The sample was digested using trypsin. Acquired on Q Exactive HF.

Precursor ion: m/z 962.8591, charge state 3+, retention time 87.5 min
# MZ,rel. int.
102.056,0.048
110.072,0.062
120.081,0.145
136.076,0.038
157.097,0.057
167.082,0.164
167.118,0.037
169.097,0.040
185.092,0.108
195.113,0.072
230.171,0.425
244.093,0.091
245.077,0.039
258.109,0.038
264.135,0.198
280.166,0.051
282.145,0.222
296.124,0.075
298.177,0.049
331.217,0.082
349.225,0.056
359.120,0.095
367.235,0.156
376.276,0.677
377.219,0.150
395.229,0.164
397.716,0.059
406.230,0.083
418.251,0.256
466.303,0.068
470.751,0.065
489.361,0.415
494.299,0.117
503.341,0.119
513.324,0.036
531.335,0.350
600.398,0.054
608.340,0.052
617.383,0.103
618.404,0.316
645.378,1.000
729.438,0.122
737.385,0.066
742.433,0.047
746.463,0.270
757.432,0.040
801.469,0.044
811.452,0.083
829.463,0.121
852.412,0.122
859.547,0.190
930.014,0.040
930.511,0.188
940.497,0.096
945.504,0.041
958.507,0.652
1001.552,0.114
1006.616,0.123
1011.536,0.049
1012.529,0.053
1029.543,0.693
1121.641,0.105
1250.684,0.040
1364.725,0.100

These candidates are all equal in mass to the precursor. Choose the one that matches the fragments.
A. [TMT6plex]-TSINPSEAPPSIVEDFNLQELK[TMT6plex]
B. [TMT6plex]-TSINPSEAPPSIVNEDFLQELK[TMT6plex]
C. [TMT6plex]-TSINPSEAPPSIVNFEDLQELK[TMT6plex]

B. Matching the b and y ions to the spectrum gives 14 for A, 17 for B and 15 for C.

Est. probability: 0.99
Ion assignments: 102.056 [immonium E] | 120.081 [immonium F] | 157.097 [int. PS-CO] | 167.082 [int. PS-H2O] | 167.118 [int. PP-CO] | 169.097 [int. AP] | 185.092 [int. PS] | 195.113 [int. PP] | 230.171 [tag ion] | 244.093 [int. NE] | 245.077 [int. ED] | 258.109 [int. QE] | 264.135 [int. PPS-H2O] | 280.166 [int. PSI-H2O] | 282.145 [int. PPS] | 298.177 [int. PSI] | 331.217 [b1+] | 359.120 [int. NED] | 376.276 [y1+] | 395.229 [int. PPSI] | 418.251 [b2+] | 489.361 [y2+] | 494.299 [int. PPSIV] | 503.341 [a3+] | 513.324 [b3-H2O+] | 531.335 [b3+] | 600.398 [y3-H2O+] | 608.340 [int. PPSIVN] | 617.383 [a4+] | 618.404 [y3+] | 645.378 [b4+] | 729.438 [y4-NH3+] | 742.433 [b5+] | 746.463 [y4+] | 801.469 [a6+] | 811.452 [b6-H2O+] | 829.463 [b6+] | 859.547 [y5+] | 930.511 [a7+] | 940.497 [b7-H2O+] | 958.507 [b7+] | 1001.552 [a8+] | 1006.616 [y6+] | 1011.536 [b8-H2O+] | 1029.543 [b8+] | 1121.641 [y7+] | 1250.684 [y8+] | 1364.725 [y9+]